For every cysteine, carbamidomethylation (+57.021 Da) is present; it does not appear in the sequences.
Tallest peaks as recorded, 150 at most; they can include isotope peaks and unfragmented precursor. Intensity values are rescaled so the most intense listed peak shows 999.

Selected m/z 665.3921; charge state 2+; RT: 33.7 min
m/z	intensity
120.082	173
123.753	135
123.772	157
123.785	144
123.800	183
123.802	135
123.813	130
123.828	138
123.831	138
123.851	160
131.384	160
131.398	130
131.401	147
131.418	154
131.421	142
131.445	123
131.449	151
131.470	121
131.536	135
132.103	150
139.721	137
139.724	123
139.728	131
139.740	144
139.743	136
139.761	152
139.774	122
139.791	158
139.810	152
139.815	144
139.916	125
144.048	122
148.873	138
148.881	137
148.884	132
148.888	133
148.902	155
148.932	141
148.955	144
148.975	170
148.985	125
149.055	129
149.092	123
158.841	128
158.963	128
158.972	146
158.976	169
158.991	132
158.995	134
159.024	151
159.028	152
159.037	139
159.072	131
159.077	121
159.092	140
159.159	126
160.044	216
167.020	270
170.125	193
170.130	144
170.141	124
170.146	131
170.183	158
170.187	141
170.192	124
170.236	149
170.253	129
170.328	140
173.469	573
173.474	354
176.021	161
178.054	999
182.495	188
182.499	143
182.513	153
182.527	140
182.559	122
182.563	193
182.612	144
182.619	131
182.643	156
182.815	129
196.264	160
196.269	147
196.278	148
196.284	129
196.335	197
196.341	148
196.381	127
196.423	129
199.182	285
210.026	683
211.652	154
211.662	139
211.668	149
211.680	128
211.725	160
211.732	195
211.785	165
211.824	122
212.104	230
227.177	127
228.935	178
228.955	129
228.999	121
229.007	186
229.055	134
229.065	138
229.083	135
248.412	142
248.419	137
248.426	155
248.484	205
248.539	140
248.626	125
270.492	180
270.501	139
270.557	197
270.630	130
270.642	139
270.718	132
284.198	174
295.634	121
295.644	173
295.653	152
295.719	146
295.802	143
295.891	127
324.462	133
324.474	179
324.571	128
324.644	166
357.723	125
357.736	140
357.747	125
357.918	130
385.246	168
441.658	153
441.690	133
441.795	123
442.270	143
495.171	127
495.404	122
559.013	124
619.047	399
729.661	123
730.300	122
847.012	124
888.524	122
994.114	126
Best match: IIGTLIYNPNVI
How sure: outside chance, 25%
Observed mass: 1328.770 Da
Matched peaks:
- 132.103: y1
- 199.182: a2
- 227.177: b2
- 284.198: b3
- 385.246: b4
- 442.270: y4
- 888.524: b8

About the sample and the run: The material is from Candidatus Kuenenia stuttgartensis. Recorded for this sample: run type: fraction series; strain: CSTR1; material: cell extract; extract: size exclusion fraction F17 (0.5 mL); fraction: F17. The peptides result from digestion with trypsin. Fragmentation: HCD; instrument: Orbitrap Fusion.